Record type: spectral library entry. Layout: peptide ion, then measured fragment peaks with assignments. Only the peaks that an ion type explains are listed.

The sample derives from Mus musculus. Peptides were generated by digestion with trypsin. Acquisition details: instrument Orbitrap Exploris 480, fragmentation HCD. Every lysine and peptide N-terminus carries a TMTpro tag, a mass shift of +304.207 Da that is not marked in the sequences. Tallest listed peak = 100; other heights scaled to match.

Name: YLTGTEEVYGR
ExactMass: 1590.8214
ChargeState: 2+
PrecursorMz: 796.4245
peaks:
  - {m_z: 136.077, intensity: 61, ann: "imm Y"}
  - {m_z: 158.093, intensity: 34, ann: "y1-NH3+"}
  - {m_z: 175.120, intensity: 100, ann: "y1+"}
  - {m_z: 232.142, intensity: 34, ann: "y2+"}
  - {m_z: 305.216, intensity: 56, ann: "whole tag"}
  - {m_z: 378.179, intensity: 27, ann: "y3-NH3+"}
  - {m_z: 395.206, intensity: 38, ann: "y3+"}
  - {m_z: 440.285, intensity: 42, ann: "a1+"}
  - {m_z: 468.282, intensity: 66, ann: "b1+"}
  - {m_z: 476.263, intensity: 19, ann: "y4-H2O+"}
  - {m_z: 494.276, intensity: 86, ann: "y4+"}
  - {m_z: 581.367, intensity: 16, ann: "b2+"}
  - {m_z: 623.318, intensity: 63, ann: "y5+"}
  - {m_z: 682.414, intensity: 30, ann: "b3+"}
  - {m_z: 840.484, intensity: 22, ann: "b5+"}
  - {m_z: 910.432, intensity: 29, ann: "y8+"}
  - {m_z: 969.527, intensity: 19, ann: "b6+"}
  - {m_z: 970.530, intensity: 20, ann: "b6+ 13C"}
  - {m_z: 1011.482, intensity: 40, ann: "y9+"}
  - {m_z: 1098.570, intensity: 28, ann: "b7+"}
  - {m_z: 1124.563, intensity: 16, ann: "y10+"}
Confidence in the match: 99%

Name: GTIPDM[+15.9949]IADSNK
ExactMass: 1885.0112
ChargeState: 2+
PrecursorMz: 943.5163
peaks:
  - {m_z: 305.216, intensity: 25, ann: "whole tag"}
  - {m_z: 360.125, intensity: 10, ann: "internal PDM[+15.9949]"}
  - {m_z: 362.238, intensity: 17, ann: "b1+"}
  - {m_z: 435.291, intensity: 16, ann: "a2+"}
  - {m_z: 451.323, intensity: 37, ann: "y1+"}
  - {m_z: 463.286, intensity: 89, ann: "b2+"}
  - {m_z: 548.377, intensity: 37, ann: "a3+"}
  - {m_z: 558.362, intensity: 12, ann: "b3-H2O+"}
  - {m_z: 565.367, intensity: 17, ann: "y2+"}
  - {m_z: 576.371, intensity: 100, ann: "b3+"}
  - {m_z: 652.399, intensity: 59, ann: "y3+"}
  - {m_z: 760.458, intensity: 5, ann: "a5+"}
  - {m_z: 767.426, intensity: 27, ann: "y4+"}
  - {m_z: 788.452, intensity: 39, ann: "b5+"}
  - {m_z: 838.465, intensity: 36, ann: "y5+"}
  - {m_z: 871.492, intensity: 14, ann: "b6-CH4SO+"}
  - {m_z: 911.520, intensity: 58, ann: "precursor-CH4SO++"}
  - {m_z: 935.490, intensity: 10, ann: "b6+"}
  - {m_z: 951.549, intensity: 8, ann: "y6+"}
  - {m_z: 984.580, intensity: 6, ann: "b7-CH4SO+"}
  - {m_z: 1034.587, intensity: 25, ann: "y7-CH4SO+"}
  - {m_z: 1048.576, intensity: 5, ann: "b7+"}
  - {m_z: 1055.617, intensity: 5, ann: "b8-CH4SO+"}
  - {m_z: 1098.588, intensity: 4, ann: "y7+"}
  - {m_z: 1170.639, intensity: 16, ann: "b9-CH4SO+"}
  - {m_z: 1234.632, intensity: 7, ann: "b9+"}
  - {m_z: 1246.668, intensity: 75, ann: "y9-CH4SO+"}
  - {m_z: 1310.668, intensity: 21, ann: "y9+"}
  - {m_z: 1359.753, intensity: 5, ann: "y10-CH4SO+"}
Confidence in the match: 99%

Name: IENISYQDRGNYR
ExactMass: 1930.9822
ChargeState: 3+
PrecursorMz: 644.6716
peaks:
  - {m_z: 136.076, intensity: 50, ann: "imm Y"}
  - {m_z: 158.093, intensity: 11, ann: "y1-NH3+"}
  - {m_z: 175.120, intensity: 85, ann: "y1+"}
  - {m_z: 305.216, intensity: 20, ann: "whole tag"}
  - {m_z: 333.180, intensity: 44, ann: "y5++"}
  - {m_z: 338.184, intensity: 13, ann: "y2+"}
  - {m_z: 418.301, intensity: 34, ann: "b1+"}
  - {m_z: 435.201, intensity: 14, ann: "y3-NH3+"}
  - {m_z: 509.250, intensity: 41, ann: "y4+"}
  - {m_z: 536.256, intensity: 10, ann: "y8++"}
  - {m_z: 547.345, intensity: 46, ann: "b2+"}
  - {m_z: 627.313, intensity: 13, ann: "y10-H2O++"}
  - {m_z: 648.325, intensity: 31, ann: "y5-NH3+"}
  - {m_z: 661.388, intensity: 100, ann: "b3+"}
  - {m_z: 665.352, intensity: 41, ann: "y5+"}
  - {m_z: 693.336, intensity: 40, ann: "y11++"}
  - {m_z: 757.857, intensity: 14, ann: "y12++"}
  - {m_z: 763.352, intensity: 31, ann: "y6-NH3+"}
  - {m_z: 774.473, intensity: 13, ann: "b4+"}
  - {m_z: 797.916, intensity: 13, ann: "b11++"}
  - {m_z: 843.495, intensity: 10, ann: "b5-H2O+"}
  - {m_z: 861.505, intensity: 17, ann: "b5+"}
  - {m_z: 891.412, intensity: 35, ann: "y7-NH3+"}
  - {m_z: 1054.476, intensity: 35, ann: "y8-NH3+"}
  - {m_z: 1141.509, intensity: 77, ann: "y9-NH3+"}
  - {m_z: 1254.594, intensity: 15, ann: "y10-NH3+"}
  - {m_z: 1368.642, intensity: 24, ann: "y11-NH3+"}
  - {m_z: 1497.682, intensity: 32, ann: "y12-NH3+"}
Confidence in the match: 99%

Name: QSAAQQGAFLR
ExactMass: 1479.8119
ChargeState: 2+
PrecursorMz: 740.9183
peaks:
  - {m_z: 120.081, intensity: 32, ann: "imm F"}
  - {m_z: 158.093, intensity: 16, ann: "y1-NH3+"}
  - {m_z: 175.120, intensity: 100, ann: "y1+"}
  - {m_z: 257.126, intensity: 16, ann: "internal QGA"}
  - {m_z: 271.178, intensity: 15, ann: "y2-NH3+"}
  - {m_z: 276.136, intensity: 11, ann: "internal GAF"}
  - {m_z: 288.205, intensity: 13, ann: "y2+"}
  - {m_z: 305.216, intensity: 24, ann: "whole tag"}
  - {m_z: 358.174, intensity: 8, ann: "internal SAAQ"}
  - {m_z: 405.281, intensity: 17, ann: "a1+"}
  - {m_z: 418.247, intensity: 16, ann: "y3-NH3+"}
  - {m_z: 433.276, intensity: 51, ann: "b1+"}
  - {m_z: 435.274, intensity: 16, ann: "y3+"}
  - {m_z: 520.308, intensity: 26, ann: "b2+"}
  - {m_z: 546.307, intensity: 9, ann: "y5-NH3+"}
  - {m_z: 563.330, intensity: 20, ann: "y5+"}
  - {m_z: 591.345, intensity: 49, ann: "b3+"}
  - {m_z: 662.383, intensity: 53, ann: "b4+"}
  - {m_z: 674.365, intensity: 10, ann: "y6-NH3+"}
  - {m_z: 691.392, intensity: 22, ann: "y6+"}
  - {m_z: 732.404, intensity: 14, ann: "precursor-NH3++"}
  - {m_z: 790.443, intensity: 43, ann: "b5+"}
  - {m_z: 802.427, intensity: 9, ann: "y7-NH3+"}
  - {m_z: 819.452, intensity: 19, ann: "y7+"}
  - {m_z: 890.490, intensity: 29, ann: "y8+"}
  - {m_z: 918.503, intensity: 15, ann: "b6+"}
  - {m_z: 961.528, intensity: 38, ann: "y9+"}
  - {m_z: 975.526, intensity: 8, ann: "b7+"}
  - {m_z: 1046.560, intensity: 30, ann: "b8+"}
  - {m_z: 1048.560, intensity: 88, ann: "y10+"}
  - {m_z: 1193.630, intensity: 12, ann: "b9+"}
Confidence in the match: 99%